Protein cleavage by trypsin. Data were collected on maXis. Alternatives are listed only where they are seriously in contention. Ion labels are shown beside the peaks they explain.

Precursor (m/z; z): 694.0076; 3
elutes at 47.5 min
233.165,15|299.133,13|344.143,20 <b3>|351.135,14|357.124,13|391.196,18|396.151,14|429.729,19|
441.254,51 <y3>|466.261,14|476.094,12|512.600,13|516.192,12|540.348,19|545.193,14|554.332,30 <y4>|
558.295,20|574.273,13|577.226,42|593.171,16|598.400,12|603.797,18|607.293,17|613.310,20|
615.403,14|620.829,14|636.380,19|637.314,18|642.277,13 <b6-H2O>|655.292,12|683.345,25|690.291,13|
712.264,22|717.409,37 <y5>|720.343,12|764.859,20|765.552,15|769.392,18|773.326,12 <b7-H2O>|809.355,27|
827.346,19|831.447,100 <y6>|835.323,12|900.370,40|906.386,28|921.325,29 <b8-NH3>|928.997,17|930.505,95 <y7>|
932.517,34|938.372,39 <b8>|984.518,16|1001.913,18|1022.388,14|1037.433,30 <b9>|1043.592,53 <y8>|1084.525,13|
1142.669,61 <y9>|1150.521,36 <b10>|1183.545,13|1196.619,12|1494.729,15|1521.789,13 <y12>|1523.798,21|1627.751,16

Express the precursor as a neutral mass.
2079.001 Da = 3 × (m/z − 1.00728).

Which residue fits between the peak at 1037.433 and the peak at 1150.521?
The distance between the peaks is 113.088, which fits the residue mass of leucine or isoleucine (L/I), 113.084.

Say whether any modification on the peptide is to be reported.
Yes, this peptide has oxidation on M8.

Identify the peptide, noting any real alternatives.
DLDSQTMM(+15.99)VLVNYIFFK (prob. 0.85); alternatively DLDSQTM(+15.99)MVLVNYIFFK (prob. 0.10)

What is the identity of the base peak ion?
The signal at m/z 831.447 corresponds to y6, namely the last 6 residues (NYIFFK), charge 1+.